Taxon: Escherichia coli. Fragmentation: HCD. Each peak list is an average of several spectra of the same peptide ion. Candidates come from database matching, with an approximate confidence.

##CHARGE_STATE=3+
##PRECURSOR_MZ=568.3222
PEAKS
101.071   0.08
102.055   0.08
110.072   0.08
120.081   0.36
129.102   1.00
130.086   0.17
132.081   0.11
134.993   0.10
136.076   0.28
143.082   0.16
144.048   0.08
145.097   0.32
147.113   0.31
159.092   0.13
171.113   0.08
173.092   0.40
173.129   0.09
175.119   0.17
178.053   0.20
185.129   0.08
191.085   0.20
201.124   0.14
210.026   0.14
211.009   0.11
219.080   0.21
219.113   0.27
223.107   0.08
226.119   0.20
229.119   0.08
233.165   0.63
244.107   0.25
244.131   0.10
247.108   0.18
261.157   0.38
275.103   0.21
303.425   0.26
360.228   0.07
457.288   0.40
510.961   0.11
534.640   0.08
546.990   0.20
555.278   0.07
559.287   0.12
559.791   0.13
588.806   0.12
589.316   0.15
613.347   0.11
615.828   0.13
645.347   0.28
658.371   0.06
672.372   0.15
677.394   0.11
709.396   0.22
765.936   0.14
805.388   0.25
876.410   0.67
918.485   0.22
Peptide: TALKLGM(+15.99)DRDIIVNK, 99%
Chemical formula: C73H131N21O23S; Theoretical neutral mass: 1701.9447 Da; Matched intensity: 42%; From protein: Periplasmic oligopeptide-binding protein OppA (oppA, P23843); Residues: 317-331
Ion assignments: 129.102 (y1-H2O+); 130.086 (y1-NH3+); 145.097 (a2+); 147.113 (y1+); 173.092 (b2+); 244.131 (y2-NH3+); 261.157 (y2+); 360.228 (y3+); 510.961 (y13+++); 534.640 (y14+++); 546.990 (parent-CH4SO+++); 559.287 (b10++); 559.791 (b10++ isotope); 588.806 (y10++); 589.316 (y10++ isotope); 613.347 (y11-CH4SO++); 615.828 (b11++); 645.347 (y11++); 672.372 (b12++); 677.394 (y12-CH4SO++); 709.396 (y12++); 765.936 (y13++)